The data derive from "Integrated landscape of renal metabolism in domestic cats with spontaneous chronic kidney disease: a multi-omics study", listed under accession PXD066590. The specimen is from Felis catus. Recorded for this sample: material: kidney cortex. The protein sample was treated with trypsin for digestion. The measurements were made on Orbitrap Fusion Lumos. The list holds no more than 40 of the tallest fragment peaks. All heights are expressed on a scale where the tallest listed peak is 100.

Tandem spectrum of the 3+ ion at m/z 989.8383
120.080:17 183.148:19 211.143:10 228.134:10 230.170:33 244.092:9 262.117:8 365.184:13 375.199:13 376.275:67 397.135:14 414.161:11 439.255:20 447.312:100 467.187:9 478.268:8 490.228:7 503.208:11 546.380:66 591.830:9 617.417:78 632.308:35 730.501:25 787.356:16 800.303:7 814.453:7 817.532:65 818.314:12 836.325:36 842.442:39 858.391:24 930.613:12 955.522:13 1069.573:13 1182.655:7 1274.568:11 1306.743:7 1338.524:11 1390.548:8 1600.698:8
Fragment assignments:
- y1 +K[TMT6plex], 376.275
- y2 +A, 447.312
- y3 +V, 546.380
- y4 +A, 617.417
- y5 +L, 730.501
- y6 +S, 817.532
- y7 +I, 930.613
- y10 +DFN, 1306.743
- b2 +QD, 244.092
- b5 +STA, 503.208
- b14, 1338.524
- b4-H2O, 414.161
- internal PI-CO, 183.148
- internal PI, 211.143
- internal NI, 228.134
- internal FN, 262.117
- internal FNI, 375.199
- internal DPIL, 439.255
- internal LDFN, 490.228
- F immonium, 120.080
- whole tag, 230.170
Plausible peptides: {"QDSTAPSSTSSSSDPILDFNISLAVAK[TMT6plex]": "90%"}
PTMs: a TMT 6/10/11-plex tag on K27; Calculated mass: 2966.4923 Da; Matched intensity: 67%; Backbone bonds with an ion: 11 of 26; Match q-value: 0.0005; Species: Felis catus